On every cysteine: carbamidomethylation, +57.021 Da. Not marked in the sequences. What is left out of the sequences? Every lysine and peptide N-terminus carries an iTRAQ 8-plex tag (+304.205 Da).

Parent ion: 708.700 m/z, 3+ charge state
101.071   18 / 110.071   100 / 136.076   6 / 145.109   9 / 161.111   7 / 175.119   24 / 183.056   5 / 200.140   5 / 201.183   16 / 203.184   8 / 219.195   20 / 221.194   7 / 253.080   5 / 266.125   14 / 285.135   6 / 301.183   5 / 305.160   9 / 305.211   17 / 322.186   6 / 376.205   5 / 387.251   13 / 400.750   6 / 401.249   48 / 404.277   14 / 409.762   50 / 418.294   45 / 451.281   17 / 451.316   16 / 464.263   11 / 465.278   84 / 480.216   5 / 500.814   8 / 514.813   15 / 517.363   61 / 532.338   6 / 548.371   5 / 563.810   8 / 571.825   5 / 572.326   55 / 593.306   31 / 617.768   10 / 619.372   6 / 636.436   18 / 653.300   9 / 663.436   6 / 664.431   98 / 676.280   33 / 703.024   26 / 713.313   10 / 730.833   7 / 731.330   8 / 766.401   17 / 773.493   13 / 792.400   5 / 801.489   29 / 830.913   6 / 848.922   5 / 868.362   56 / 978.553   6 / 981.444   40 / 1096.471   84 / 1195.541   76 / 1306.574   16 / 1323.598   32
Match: LVFHQVDICDEAAFR (99%)
Molecular formula: C88[13C]7H146N25[15N]O27S
Theoretical neutral mass: 2123.0777 Da
Share of listed intensity explained: 77%
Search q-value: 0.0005
From protein: UDP-glucose 4-epimerase (PTTT1_LOCUS38703, A0A8J9SAY7)
Organism: Phaeodactylum tricornutum
What each peak is:
101.071  imm. Q
110.071  imm. H
175.119  y1
266.125  int HQ
285.135  int FH
305.160  y2-NH3
305.211  tag ion
322.186  y2
401.249  b4 2+
418.294  b1
464.263  y4
465.278  b5 2+
480.216  int HQVD
514.813  b6 2+
517.363  b2
563.810  b7-NH3 2+
572.326  b7 2+
593.306  y5
636.436  a3
653.300  y11-H2O 2+
664.431  b3
703.024  precursor-NH3 3+
730.833  y12 2+
731.330  y12 2+ M+1
766.401  b10 2+
773.493  a4
801.489  b4
830.913  b11 2+
868.362  y7
981.444  y8
1096.471  y9
1195.541  y10
1306.574  y11-NH3
1323.598  y11

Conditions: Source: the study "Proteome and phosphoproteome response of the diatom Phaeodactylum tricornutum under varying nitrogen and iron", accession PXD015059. Taxonomy: Phaeodactylum tricornutum. Sample conditions: material: cells. Protein digestion was performed with trypsin. Data were collected on LTQ Orbitrap Velos.